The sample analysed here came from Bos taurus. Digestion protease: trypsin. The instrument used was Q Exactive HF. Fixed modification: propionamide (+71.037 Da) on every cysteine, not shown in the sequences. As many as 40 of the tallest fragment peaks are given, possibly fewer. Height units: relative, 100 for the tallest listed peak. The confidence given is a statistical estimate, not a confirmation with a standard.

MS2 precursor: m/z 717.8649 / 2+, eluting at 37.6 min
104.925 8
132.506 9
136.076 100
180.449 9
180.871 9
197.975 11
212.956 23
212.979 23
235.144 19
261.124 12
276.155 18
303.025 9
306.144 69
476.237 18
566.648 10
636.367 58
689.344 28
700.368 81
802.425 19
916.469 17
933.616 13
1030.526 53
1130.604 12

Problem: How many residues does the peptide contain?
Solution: 13 residues long.

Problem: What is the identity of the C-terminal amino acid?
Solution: Lysine, written K.

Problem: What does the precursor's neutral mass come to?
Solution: Result 1433.715 Da; calc: (m/z − 1.00728) × 2.

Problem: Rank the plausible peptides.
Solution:
1. AAYVNNLNVAEEK (confidence 99%)

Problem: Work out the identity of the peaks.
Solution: 136.076 (imm. Y), 276.155 (y2), 306.144 (b3), 476.237 (y4), 689.344 (y6), 802.425 (y7), 916.469 (y8), 1030.526 (b10)

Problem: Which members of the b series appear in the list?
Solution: b3 and b10.

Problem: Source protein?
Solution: Superoxide dismutase [Mn], mitochondrial (SOD2, P41976), residues 56 to 68.

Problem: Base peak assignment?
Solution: m/z 136.076 is identified as imm. Y, representing the immonium ion of tyrosine.